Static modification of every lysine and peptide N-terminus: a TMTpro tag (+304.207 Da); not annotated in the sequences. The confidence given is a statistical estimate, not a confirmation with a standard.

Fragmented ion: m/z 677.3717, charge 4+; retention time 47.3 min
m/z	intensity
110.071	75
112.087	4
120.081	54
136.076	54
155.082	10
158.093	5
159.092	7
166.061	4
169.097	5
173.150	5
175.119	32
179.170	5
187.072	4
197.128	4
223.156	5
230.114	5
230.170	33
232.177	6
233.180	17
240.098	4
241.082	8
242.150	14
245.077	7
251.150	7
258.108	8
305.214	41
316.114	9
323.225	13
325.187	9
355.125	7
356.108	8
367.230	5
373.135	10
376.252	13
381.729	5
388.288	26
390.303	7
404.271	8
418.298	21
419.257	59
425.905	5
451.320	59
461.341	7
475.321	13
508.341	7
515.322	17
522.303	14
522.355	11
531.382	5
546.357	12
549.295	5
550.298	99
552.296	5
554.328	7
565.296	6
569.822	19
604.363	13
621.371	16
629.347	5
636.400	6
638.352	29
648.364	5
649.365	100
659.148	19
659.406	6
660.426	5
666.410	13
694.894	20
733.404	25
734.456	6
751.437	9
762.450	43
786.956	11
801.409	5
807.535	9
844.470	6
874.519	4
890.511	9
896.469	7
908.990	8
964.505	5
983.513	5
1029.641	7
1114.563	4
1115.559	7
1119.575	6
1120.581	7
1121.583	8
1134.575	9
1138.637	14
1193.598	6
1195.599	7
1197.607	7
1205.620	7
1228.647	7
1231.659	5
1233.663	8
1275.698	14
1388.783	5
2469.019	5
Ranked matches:
* NMVLQEDAILHSEDSLRK | near certain
Theoretical neutral mass: 2705.4667 Da
Matched intensity: 55%
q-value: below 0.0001
Protein match: BLOC-1-related complex subunit 7 (BORCS7, Q96B45)
Location: 55-72
Protein's organism: Homo sapiens
Order not shown by the fragments: S12-D14, S15-R17
Ion assignments: 649.37 [b3] | 550.30 [b2] | 110.07 [imm. H] | 419.26 [b1] | 451.32 [y1] | 762.45 [b4] | 305.21 [whole tag] | 638.35 [y8 2+] | 694.89 [y9 2+] | 569.82 [y7 2+] | 621.37 [a3] | 522.30 [a2] | 242.15 [internal LQ] | 1138.64 [y7] | 1275.70 [y8] | 786.96 [y11 2+] | 373.14 [internal QED] | 751.44 [y10 2+] | 890.51 [b5] | 807.54 [y4] | 316.11 [internal EDA] | 1134.58 [b7] | 908.99 [y13 2+] | 258.11 [internal QE] | 404.27 [y4 2+] | 355.13 [internal QED-H2O] | 251.15 [internal LH] | 1205.62 [b8] | 245.08 [internal ED] | 844.47 [y12 2+] | 734.46 [a4] | 1119.58 [b17-H2O 2+] | 964.51 [y14-NH3 2+] | 1388.78 [y9] | 425.91 [y8 3+] | 223.16 [internal LH-CO] | 230.11 [internal QE-CO] | 629.35 [y8-H2O 2+] | 112.09 [imm. R-NH3] | 240.10 [internal QE-H2O] | 187.07 [internal DA]

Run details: Derived from Homo sapiens. Recorded for this sample: strain: LNCaP; material: nuclear lysate. The proteins underwent trypsin digestion. Acquisition: HCD on Orbitrap Exploris 480.